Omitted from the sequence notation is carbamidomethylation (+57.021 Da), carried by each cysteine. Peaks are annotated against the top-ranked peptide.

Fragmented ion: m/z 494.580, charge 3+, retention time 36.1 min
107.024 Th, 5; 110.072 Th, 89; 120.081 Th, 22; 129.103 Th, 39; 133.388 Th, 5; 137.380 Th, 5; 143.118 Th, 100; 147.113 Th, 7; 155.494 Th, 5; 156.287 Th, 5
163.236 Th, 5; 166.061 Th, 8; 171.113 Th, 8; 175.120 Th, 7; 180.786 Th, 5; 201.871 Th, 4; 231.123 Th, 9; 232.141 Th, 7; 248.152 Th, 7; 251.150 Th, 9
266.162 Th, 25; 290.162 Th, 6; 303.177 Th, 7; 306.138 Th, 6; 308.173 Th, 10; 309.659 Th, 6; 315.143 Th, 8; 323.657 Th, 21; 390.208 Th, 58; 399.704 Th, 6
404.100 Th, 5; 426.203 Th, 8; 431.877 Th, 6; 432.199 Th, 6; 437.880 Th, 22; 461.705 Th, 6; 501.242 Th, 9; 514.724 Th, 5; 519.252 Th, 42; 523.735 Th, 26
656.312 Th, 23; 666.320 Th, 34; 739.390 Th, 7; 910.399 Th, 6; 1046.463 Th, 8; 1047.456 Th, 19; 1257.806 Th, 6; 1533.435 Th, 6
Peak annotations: 143.118 [a2], 110.072 [imm H], 390.208 [y4], 519.252 [y5], 666.320 [y6], 523.735 [y9 2+], 266.162 [internal HK], 656.312 [y11 2+], 437.880 [y11 3+], 120.081 [imm F], 308.173 [b3], 501.242 [y5-H2O], 1046.463 [y9], 171.113 [b2], 175.120 [y1], 303.177 [y3], 232.141 [y2], 290.162 [b3-H2O], 399.704 [b7-H2O 2+], 514.724 [y9-H2O 2+]
Matches:
#1 AVHKHNEFESAGR	confident, 99%
Theoretical neutral mass: 1480.7171 Da; Explained intensity: 69%; Source protein: Acid phosphatase (TRIADDRAFT_52339, B3RI07); Position in protein: 97-109; Order taken from the database: A1-V2, H5-E7

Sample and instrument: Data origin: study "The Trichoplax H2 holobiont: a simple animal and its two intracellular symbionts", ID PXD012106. Material from Trichoplax sp. H2 was analysed. enzyme=trypsin. Run on Q Exactive, fragmented with HCD.